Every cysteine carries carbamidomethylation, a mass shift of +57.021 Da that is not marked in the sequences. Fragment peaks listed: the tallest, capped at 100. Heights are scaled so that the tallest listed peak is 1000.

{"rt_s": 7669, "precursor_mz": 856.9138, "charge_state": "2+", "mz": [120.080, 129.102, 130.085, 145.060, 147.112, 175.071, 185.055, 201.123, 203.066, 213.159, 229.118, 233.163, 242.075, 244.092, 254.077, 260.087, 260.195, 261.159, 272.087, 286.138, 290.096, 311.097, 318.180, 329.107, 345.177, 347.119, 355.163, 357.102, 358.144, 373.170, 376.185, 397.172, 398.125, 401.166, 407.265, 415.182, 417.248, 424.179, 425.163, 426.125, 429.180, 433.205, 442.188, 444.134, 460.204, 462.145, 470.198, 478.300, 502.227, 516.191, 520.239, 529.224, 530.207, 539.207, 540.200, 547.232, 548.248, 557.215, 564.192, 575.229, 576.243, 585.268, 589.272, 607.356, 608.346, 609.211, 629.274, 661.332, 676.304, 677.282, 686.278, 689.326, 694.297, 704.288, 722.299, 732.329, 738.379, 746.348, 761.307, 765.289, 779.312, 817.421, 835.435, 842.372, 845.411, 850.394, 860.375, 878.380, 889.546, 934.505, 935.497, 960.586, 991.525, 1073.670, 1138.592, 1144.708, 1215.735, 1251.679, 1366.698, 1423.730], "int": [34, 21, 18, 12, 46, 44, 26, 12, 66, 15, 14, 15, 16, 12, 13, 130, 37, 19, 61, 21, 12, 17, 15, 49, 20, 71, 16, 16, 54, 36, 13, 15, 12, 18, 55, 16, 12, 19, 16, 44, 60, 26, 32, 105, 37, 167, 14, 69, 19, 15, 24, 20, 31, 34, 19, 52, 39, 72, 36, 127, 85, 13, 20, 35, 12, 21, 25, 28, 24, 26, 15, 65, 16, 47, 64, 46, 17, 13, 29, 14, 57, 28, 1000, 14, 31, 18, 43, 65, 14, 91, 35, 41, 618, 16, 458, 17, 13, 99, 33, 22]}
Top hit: DSSGDLFGVPMEAFLK
Estimated confidence: 99%
Modifications: none | Formula: C77H117N17O25S | Precursor mass error: +0.2 ppm | Neutral mass: 1711.813 Da | Order not shown by the fragments: D1-S2, M11-E12
Matched peaks: [(147.112, "y1"), (260.195, "y2"), (407.265, "y3"), (478.300, "y4"), (738.379, "y6"), (835.435, "y7"), (934.505, "y8"), (991.525, "y9"), (1138.592, "y10"), (1251.679, "y11"), (1366.698, "y12"), (1423.730, "y13"), (203.066, "b2"), (290.096, "b3"), (347.119, "b4"), (462.145, "b5"), (575.229, "b6"), (722.299, "b7"), (779.312, "b8"), (878.380, "b9"), (129.102, "y1-H2O"), (130.085, "y1-NH3"), (817.421, "y7-H2O"), (185.055, "b2-H2O"), (272.087, "b3-H2O"), (329.107, "b4-H2O"), (444.134, "b5-H2O"), (557.215, "b6-H2O"), (704.288, "b7-H2O"), (761.307, "b8-H2O"), (860.375, "b9-H2O"), (175.071, "a2"), (547.232, "a6"), (694.297, "a7"), (850.394, "a9"), (145.060, "int. SG"), (201.123, "int. DL-CO"), (229.118, "int. DL"), (233.163, "int. LF-CO"), (242.075, "int. SGD-H2O"), (260.087, "int. SGD"), (261.159, "int. LF"), (286.138, "int. GDL"), (318.180, "int. LFG"), (358.144, "int. PME"), (373.170, "int. SGDL"), (376.185, "int. DLF"), (417.248, "int. LFGV"), (429.180, "int. PMEA"), (433.205, "int. GDLF"), (576.243, "int. PMEAF"), (689.326, "int. PMEAFL"), (120.080, "F immonium")]
Probable second peptide in the scan: GIPTEAAIALIVNGFVK (2+), giving y8 889.546, y9 960.586, y10 1073.670, y11 1144.708, y12 1215.735

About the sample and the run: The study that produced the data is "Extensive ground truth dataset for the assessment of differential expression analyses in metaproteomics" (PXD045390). The proteins underwent trypsin digestion. Instrument: Orbitrap Exploris 480; fragmentation: HCD.